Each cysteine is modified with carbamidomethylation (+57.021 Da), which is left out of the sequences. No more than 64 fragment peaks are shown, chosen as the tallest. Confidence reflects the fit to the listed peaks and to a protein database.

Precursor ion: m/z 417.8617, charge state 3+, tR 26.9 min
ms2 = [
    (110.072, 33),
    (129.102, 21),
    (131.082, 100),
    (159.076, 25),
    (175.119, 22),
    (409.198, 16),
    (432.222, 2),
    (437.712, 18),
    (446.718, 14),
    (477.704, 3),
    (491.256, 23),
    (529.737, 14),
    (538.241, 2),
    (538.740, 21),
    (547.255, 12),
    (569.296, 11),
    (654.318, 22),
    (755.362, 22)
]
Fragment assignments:
110.07 → imm(H)
131.08 → a2
159.08 → b2
175.12 → y1
437.71 → y7-H2O++
446.72 → y7++
491.26 → y4
538.24 → y9-H2O++
538.74 → y9-NH3++
547.26 → y9++
654.32 → y5
755.36 → y6
Suggested sequence: SASNHTYSTQR
Conf.: 0.99
Alternatives: none close
PTMs: none
Molecular formula: C50H78N18O20
Calculated monoisotopic mass: 1250.5640 Da
Share of listed intensity explained: 82%
Taxon: Pseudomonas putida
Neutral mass: 1250.563 Da
Order not fixed by the main ion series: S1-A2, S3-N4, S8-Q10

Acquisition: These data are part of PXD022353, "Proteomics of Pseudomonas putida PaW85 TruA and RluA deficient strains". Sample source (organism): Pseudomonas putida KT2440. Sample details: strain: PaW85 (KT2440 isogenic); material: whole cells; genotype: truA deletion; medium: M9 glucose + casamino acids; time: mid-log phase. The enzyme used for digestion was trypsin. Instrument of acquisition: LTQ Orbitrap XL.